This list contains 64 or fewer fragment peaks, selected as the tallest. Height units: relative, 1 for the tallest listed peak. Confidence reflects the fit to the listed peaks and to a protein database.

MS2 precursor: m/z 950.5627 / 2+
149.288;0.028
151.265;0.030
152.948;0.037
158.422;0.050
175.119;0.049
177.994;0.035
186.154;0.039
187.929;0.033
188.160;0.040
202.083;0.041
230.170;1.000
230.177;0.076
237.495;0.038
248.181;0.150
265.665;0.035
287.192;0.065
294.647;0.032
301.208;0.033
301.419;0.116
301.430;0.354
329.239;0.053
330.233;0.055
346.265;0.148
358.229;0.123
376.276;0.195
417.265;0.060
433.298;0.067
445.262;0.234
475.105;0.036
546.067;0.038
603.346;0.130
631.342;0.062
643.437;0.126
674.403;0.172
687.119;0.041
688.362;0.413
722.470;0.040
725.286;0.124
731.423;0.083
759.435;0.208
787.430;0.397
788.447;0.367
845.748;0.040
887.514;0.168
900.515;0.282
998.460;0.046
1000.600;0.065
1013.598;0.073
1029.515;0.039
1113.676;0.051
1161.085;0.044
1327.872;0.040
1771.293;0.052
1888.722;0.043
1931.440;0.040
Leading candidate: [TMT6plex]-GASWGVLLVGGPGSGK[TMT6plex], confident
Mods: a TMT 6/10/11-plex tag on the N-terminus and a TMT 6/10/11-plex tag on K16; Molecular formula: C81[13C]8H144N20[15N]2O23; Precursor mass error: +6.6 ppm; Intensity explained: 67%; Cleavages seen: 13 of 15; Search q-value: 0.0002; Protein: Ankyrin repeat domain 50 (Ankrd50, F7BE84); Taxon: Mus musculus; Neutral mass: 1899.111 Da; Residues whose order the peaks leave open: P12-S14
Annotated peaks: int GSG at 202.083; whole tag at 230.170; b1 at 287.192; a2 at 330.233; b2 at 358.229; y1 at 376.276; a3 at 417.265; y2 at 433.298; b3 at 445.262; a4 at 603.346; b4 at 631.342; y5 at 674.403; b5 at 688.362; y6 at 731.423; a6 at 759.435; b6 at 787.430; y7 at 788.447; y8 at 887.514; b7 at 900.515; y9 at 1000.600; b8 at 1013.598; y10 at 1113.676

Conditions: Species sampled: Mus musculus. The sample: run type: fraction series; material: hippocampus; time: 12 months of age; extract: RIPA-insoluble fraction (8 M urea, 2% SDS); tmt mix: wild type and N40K transgenic; fraction: 36. The peptides result from digestion with trypsin. Tandem mass spectra were obtained on Q Exactive HF by means of HCD fragmentation.